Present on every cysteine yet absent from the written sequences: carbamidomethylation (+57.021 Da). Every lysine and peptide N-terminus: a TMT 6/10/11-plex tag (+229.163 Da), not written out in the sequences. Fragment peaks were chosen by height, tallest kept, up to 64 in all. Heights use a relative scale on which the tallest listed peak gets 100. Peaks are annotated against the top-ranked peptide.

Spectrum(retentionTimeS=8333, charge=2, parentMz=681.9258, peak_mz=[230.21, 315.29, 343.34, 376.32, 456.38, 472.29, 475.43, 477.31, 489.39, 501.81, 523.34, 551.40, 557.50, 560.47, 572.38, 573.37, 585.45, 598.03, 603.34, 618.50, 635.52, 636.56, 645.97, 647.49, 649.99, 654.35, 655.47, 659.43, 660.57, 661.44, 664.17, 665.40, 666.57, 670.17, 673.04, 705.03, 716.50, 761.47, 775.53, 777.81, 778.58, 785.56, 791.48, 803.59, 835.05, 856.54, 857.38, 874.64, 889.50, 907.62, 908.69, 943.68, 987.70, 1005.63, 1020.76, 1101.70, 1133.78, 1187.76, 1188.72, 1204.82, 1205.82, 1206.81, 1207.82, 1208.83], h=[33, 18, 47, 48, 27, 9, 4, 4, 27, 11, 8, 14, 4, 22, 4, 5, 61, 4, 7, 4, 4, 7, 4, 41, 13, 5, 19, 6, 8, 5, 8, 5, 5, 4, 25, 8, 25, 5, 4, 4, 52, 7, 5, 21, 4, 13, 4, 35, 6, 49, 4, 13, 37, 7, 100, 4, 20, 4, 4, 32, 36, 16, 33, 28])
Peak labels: 376.32 is y1+ +K | 489.39 is y2+ +I | 560.47 is y3+ +A | 647.49 is y4+ +S | 778.58 is y5+ +M | 907.62 is y6+ +E | 1020.76 is y7+ +I | 343.34 is b1+ +I | 456.38 is b2+ +I | 585.45 is b3+ +E | 716.50 is b4+ +M | 803.59 is b5+ +S | 874.64 is b6+ +A | 987.70 is b7+ +I | 761.47 is y5-NH3+ | 889.50 is y6-H2O+ | 785.56 is b5-H2O+ | 856.54 is b6-H2O+ | 557.50 is a3+ | 775.53 is a5+ | 315.29 is a1+ or y4-H2O++ | 673.04 is parent-H2O++ | 857.38 is b6-H2O+ isotope | 908.69 is y6+ isotope
Best match: IIEMSAIK
Chance of being right: 0.99
Alternative assignments: none found
Modifications: only the fixed ones | Chemical formula: C56[13C]8H113N11[15N]2O16S | Theoretical neutral mass: 1361.8358 Da | Cleavages seen: 7 of 7 | From protein: tRNA (guanosine(18)-2'-O)-methyltransferase TARBP1 (TARBP1, Q13395) | Stretches of unproven order: none

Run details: Species sampled: Homo sapiens. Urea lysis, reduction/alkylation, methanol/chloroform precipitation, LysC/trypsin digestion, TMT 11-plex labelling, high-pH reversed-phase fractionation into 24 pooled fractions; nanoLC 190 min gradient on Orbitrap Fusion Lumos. Sample conditions: run type: fraction series; strain: Jurkat; material: cells; health: T-cell acute lymphoblastic leukemia cell line; time: 4 hours; tmt channels: vehicle (DMSO) x3, ALV1 1 µM, ALV2 1 µM; fraction: 20. Proteolysis: trypsin. Which instrument and fragmentation? Orbitrap Fusion Lumos and CID. Fragment masses are of low resolution, good to about 0.5 m/z.